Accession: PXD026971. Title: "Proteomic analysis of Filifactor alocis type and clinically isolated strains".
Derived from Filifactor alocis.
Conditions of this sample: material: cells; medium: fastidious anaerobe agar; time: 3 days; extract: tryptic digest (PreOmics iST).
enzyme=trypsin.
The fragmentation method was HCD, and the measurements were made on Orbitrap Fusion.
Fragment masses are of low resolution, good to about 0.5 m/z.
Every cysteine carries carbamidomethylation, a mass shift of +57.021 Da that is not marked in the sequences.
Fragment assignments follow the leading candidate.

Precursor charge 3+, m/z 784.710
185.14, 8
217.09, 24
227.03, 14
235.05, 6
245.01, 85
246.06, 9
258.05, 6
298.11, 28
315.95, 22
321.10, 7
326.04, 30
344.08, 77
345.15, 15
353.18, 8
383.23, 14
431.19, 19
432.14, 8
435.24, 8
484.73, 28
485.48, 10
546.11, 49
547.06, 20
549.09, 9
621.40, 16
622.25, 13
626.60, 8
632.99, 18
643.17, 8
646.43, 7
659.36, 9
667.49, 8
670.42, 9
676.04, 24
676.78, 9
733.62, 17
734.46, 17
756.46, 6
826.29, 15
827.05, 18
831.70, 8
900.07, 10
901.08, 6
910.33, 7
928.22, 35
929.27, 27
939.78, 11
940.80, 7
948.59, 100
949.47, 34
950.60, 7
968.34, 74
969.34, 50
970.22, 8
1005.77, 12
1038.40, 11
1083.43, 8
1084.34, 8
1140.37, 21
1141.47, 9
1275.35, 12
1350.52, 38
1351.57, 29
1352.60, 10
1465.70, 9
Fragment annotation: a(2) or y(2)-NH3 (217.09), b(2)-H2O (227.03), b(2) (245.01), a(3) (315.95), y(3) (321.10), b(3)-H2O (326.04), b(3) (344.08), y(4) (435.24), y(8) 2+ (484.73), y(5) (621.40), y(18) 3+ (670.42), y(12) 2+ (676.04), y(13) 2+ (733.62), y(6) (734.46), y(15) 2+ (826.29), y(16) 2+ (900.07), y(17) 2+ (948.59), y(8) (968.34), y(8) M+1 (969.34), y(9) (1083.43), y(10) (1140.37), y(10) M+1 (1141.47), y(12) (1350.52), y(12) M+1 (1351.57), y(13) (1465.70)
Suggested sequence: EDVLPFADDPIGDPHIWNSSK
Assignment confidence: secure
Next best: none found
Modifications: none | Formula: C106H154N26O35 | Theoretical neutral mass: 2351.1070 Da | Explained intensity: 59% | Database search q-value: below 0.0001 | Protein match: ABC transporter, substrate-binding protein (HMPREF0389_00894, D6GQB9) | Location: 126-146 | Protein's organism: Filifactor alocis | Residues whose order the peaks leave open: E1-D2, A7-D8, P10-I11, P14-H15, S19-K21